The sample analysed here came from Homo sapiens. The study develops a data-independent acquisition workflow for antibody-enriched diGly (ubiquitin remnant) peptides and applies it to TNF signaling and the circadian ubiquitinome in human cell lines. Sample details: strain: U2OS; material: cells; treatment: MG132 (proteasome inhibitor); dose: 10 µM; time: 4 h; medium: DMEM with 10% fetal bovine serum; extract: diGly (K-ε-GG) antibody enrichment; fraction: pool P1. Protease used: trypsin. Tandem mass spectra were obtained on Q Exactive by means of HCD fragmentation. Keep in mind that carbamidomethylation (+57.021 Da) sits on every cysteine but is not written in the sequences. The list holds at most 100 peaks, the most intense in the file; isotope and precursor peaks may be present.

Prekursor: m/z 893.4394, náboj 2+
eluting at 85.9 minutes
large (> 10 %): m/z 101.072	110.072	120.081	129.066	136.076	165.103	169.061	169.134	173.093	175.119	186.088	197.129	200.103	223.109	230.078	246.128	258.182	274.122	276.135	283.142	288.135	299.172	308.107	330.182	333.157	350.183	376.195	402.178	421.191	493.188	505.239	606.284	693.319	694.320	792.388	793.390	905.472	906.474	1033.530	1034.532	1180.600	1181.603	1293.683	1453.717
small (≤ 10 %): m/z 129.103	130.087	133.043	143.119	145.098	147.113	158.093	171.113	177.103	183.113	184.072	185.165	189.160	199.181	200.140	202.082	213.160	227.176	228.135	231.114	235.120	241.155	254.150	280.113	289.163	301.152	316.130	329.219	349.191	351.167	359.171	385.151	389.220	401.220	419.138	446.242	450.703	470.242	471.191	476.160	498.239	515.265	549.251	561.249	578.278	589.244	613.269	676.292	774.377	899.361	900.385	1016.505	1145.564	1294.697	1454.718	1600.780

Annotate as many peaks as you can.
Q immonium = 101.072; F immonium = 120.081; C(cam) immonium = 133.043; a2 = 158.093; b2-NH3 = 169.061; y1 = 175.119; internal SN-H2O = 184.072; internal LV-CO = 185.165; b2 = 186.088; internal SN = 202.082; internal LV = 213.160; internal CI-CO = 246.128; internal CI = 274.122; internal QF = 276.135; internal FC-CO = 280.113; y2 = 289.163; internal FC = 308.107; b3-NH3 = 316.130; b3 = 333.157; y3-NH3 = 359.171; y3 = 376.195; internal IFQ = 389.220; internal FCI = 421.191; b4-NH3 = 476.160; b4 = 493.188; y4 = 505.239; internal QFCI = 549.251; b5-NH3 = 589.244; y5 = 606.284; y6-NH3 = 676.292; y6 = 693.319; y6 iso1 = 694.320; y7-H2O = 774.377; y7 = 792.388; y7 iso1 = 793.390; y8 = 905.472; y8 iso1 = 906.474; y9-NH3 = 1016.505; y9 = 1033.530; y9 iso1 = 1034.532; y11 = 1293.683; y11 iso1 = 1294.697; y12 = 1453.717; y12 iso1 = 1454.718; y13 = 1600.780

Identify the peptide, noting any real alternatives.
1) GQFCIFQLVSTESNR, probability 0.90

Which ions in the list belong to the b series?
b2, b3 and b4.

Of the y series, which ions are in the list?
y1, y2, y3, y4, y5, y6, y7, y8, y9, y11, y12 and y13.

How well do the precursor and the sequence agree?
m/z calculated: 893.4331. Resulting error: +7.1 ppm.